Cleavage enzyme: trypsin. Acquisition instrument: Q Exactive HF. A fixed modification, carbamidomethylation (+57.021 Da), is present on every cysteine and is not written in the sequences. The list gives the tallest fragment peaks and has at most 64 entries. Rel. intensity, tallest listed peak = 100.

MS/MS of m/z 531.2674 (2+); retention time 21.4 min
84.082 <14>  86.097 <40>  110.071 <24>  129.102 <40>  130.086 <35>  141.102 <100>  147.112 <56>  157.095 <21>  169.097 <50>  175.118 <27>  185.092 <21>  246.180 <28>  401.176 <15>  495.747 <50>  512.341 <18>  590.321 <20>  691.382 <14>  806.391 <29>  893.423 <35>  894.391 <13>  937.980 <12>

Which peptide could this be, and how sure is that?
APSDTGTWVK (99%)

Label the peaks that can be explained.
- 147.11: y1
- 246.18: y2
- 590.32: y5
- 691.38: y6
- 806.39: y7
- 893.42: y8
- 495.75: y9 2+
- 169.10: b2
- 129.10: y1-H2O
- 130.09: y1-NH3
- 141.10: a2
- 157.10: int(PS-CO)
- 185.09: int(PS)
- 84.08: K-NH3 immonium

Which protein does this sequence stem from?
Lysozyme (lytC, A0A0H2XFA2, Streptococcus pneumoniae), residues 398 to 407.

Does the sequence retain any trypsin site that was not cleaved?
Missed sites: 0.